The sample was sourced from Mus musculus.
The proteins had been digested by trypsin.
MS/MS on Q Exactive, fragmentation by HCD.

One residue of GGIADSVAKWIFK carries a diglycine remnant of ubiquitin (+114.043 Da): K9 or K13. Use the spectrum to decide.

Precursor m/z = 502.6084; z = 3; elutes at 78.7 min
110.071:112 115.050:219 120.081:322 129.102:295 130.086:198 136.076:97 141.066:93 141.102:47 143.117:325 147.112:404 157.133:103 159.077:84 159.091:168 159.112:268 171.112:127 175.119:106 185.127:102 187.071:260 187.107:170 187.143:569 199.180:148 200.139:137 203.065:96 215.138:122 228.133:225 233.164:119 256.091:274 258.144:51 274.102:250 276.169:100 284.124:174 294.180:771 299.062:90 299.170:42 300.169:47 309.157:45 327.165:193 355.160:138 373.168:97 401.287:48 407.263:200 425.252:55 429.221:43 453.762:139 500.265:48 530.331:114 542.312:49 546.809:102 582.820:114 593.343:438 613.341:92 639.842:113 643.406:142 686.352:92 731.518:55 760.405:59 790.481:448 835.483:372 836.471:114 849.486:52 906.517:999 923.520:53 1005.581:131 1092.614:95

It sits on K9: GGIADSVAK(gg)WIFK. The modification must be on K9, not on K13, to fit y(1) at 147.112, y(2) at 294.180 and y(4) at 593.343.

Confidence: very high
Labelled peaks:
m/z 115.050: b(2)
m/z 120.081: imm. F
m/z 129.102: y(1)-H2O
m/z 130.086: y(1)-NH3
m/z 143.117: int GI-CO
m/z 147.112: y(1)
m/z 157.133: int IA-CO
m/z 159.077: int AD-CO
m/z 159.091: imm. W
m/z 159.112: int SV-CO
m/z 171.112: int GI
m/z 185.127: int IA
m/z 187.071: int AD
m/z 187.107: int SV
m/z 200.139: a(3)
m/z 203.065: int DS
m/z 228.133: b(3)
m/z 256.091: int ADS-H2O
m/z 258.144: int SVA
m/z 274.102: int ADS
m/z 276.169: y(2)-H2O
m/z 294.180: y(2)
m/z 299.170: b(4)
m/z 300.169: int WI
m/z 373.168: int ADSV
m/z 407.263: y(3)
m/z 429.221: int K(gg)W
m/z 453.762: y(6)²⁺
m/z 546.809: y(8)²⁺
m/z 593.343: y(4)
m/z 613.341: int AK(gg)WI
m/z 639.842: y(10)²⁺
m/z 835.483: y(5)
m/z 906.517: y(6)
m/z 1005.581: y(7)
m/z 1092.614: y(8)